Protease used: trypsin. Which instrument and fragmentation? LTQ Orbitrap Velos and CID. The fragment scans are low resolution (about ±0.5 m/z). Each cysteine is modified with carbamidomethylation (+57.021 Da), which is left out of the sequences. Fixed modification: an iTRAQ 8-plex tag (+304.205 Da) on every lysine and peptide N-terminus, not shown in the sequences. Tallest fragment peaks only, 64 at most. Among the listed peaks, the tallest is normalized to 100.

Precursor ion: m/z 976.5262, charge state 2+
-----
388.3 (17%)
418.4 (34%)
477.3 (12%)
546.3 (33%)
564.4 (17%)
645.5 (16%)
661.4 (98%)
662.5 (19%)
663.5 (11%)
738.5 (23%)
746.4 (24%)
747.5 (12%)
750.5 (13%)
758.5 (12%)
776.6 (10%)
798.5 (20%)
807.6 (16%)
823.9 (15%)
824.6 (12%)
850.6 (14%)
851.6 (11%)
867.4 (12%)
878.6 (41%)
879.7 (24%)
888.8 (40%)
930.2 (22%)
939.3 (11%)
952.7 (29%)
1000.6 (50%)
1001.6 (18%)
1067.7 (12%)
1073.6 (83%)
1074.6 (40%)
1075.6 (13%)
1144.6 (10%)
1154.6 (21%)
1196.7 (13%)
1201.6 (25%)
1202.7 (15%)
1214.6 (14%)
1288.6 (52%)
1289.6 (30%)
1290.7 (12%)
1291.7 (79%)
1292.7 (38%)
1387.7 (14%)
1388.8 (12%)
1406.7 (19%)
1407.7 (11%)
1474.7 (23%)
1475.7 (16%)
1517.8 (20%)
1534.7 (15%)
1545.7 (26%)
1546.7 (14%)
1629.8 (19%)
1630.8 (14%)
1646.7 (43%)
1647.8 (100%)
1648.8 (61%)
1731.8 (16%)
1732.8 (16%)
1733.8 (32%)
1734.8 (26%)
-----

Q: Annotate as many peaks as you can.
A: 738.5 = y4 | 952.7 = y6 | 1067.7 = y7 | 1154.6 = y8 | 1291.7 = y9 | 1406.7 = y10 | 1534.7 = y11 | 418.4 = b1 | 546.3 = b2 | 661.4 = b3 | 798.5 = b4 | 1000.6 = b6 | 1214.6 = b8 | 888.8 = b10^2 | 939.3 = b11^2 | 1517.8 = y11-NH3 | 867.4 = b5-H2O | 1196.7 = b8-H2O | 1629.8 = b9-NH3 | 662.5 = b3 M+1 | 1001.6 = b6 M+1 | 1292.7 = y9 M+1 | 1407.7 = y10 M+1 | 1630.8 = b9-NH3 M+1

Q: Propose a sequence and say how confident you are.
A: IQDHSDTLKETG (confident)

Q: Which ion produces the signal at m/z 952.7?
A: Assignment for m/z 952.7: y6, i.e. the last 6 residues (TLKETG), charge 1+.

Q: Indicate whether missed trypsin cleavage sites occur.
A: No cut occurred after K9, so the count is 1.

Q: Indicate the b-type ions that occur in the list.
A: b1, b2, b3, b4, b6, b8, b10 and b11.

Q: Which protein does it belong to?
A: Probable ATP-dependent RNA helicase DHX40 (Dhx40, Q5XI69, Rattus norvegicus), residues 768 to 779.